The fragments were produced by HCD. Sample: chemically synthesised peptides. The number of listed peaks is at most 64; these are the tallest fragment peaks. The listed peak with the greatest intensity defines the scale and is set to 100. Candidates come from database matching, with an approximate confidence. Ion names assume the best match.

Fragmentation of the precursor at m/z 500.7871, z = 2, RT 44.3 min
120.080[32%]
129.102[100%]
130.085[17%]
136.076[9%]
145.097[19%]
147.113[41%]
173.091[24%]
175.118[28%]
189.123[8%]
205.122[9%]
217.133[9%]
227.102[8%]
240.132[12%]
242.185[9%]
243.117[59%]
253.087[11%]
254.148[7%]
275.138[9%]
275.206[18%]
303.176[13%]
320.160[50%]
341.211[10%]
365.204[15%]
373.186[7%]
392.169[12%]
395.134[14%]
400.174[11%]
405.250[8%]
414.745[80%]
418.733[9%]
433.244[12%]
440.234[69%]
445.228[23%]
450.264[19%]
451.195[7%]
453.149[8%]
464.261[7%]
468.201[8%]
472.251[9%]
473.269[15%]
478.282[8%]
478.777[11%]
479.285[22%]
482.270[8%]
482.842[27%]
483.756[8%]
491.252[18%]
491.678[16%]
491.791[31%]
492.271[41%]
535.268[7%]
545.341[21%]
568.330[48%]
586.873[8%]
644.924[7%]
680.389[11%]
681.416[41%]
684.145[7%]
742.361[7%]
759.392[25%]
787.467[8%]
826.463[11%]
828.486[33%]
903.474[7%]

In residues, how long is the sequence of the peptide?
Residue count: 8.

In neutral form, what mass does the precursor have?
999.560 Da, from (m/z − 1.00728) × 2.

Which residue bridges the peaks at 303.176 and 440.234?
Subtraction gives 137.058, which matches the residue mass of histidine (H) (137.059).

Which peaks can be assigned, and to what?
120.08: immonium F, 145.10: a2, 173.09: b2, 175.12: y1, 242.19: internal LK, 303.18: y2, 320.16: b3, 341.21: y5²⁺, 405.25: a4, 414.75: y6²⁺, 433.24: b4, 440.23: y3, 450.26: y7²⁺, 492.27: precursor-NH3²⁺, 568.33: y4, 680.39: b6-H2O, 681.42: y5, 826.46: b7, 828.49: y6

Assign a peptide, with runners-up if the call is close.
TAFLKHQR, near certain

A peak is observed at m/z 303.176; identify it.
The peak at m/z 303.176 belongs to y2, i.e. the last 2 residues (QR), charge 1+.

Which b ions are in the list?
b2, b3, b4 and b7.